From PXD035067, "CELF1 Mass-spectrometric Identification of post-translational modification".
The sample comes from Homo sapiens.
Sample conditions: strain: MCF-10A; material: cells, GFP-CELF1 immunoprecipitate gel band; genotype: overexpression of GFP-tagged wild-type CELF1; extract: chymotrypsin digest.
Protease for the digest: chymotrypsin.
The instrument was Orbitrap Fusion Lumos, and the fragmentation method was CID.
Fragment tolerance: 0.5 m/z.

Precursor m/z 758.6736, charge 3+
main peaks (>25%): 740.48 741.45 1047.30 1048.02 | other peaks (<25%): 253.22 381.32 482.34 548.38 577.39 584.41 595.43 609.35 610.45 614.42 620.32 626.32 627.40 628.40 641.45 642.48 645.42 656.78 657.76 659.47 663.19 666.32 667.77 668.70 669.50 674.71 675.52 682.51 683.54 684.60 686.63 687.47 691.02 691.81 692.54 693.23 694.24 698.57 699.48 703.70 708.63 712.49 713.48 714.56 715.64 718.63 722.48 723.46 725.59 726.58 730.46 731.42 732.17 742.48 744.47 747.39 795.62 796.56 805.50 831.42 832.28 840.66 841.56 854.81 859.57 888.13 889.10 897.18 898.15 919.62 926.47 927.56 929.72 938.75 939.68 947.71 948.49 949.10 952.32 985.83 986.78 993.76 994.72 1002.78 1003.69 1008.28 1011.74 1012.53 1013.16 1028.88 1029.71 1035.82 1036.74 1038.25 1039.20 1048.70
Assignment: N(+0.98)GGLGSSGLSNGTGSTMEALTQAY, probability 0.85; something else, probability 0.15
Modifications: deamidation on N1
Precursor mass error: -5.6 ppm
Bonds covered: 9 of 23
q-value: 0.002
Protein match: CUGBP Elav-like family member 1 (CELF1, Q92879)
Matched peaks: b23(2+) (1047.30), b17(2+) (740.48), b20(2+) (897.18), b22(2+) (1011.74), b21(2+) (947.71), y6 (666.32), b23-18(2+) (1038.25), b21-18(2+) (938.75), b19(2+) (840.66), y2 (253.22), y4 (482.34), y8 (926.47), b9 (744.47), y5 (595.43), y3 (381.32), y8+i (927.56)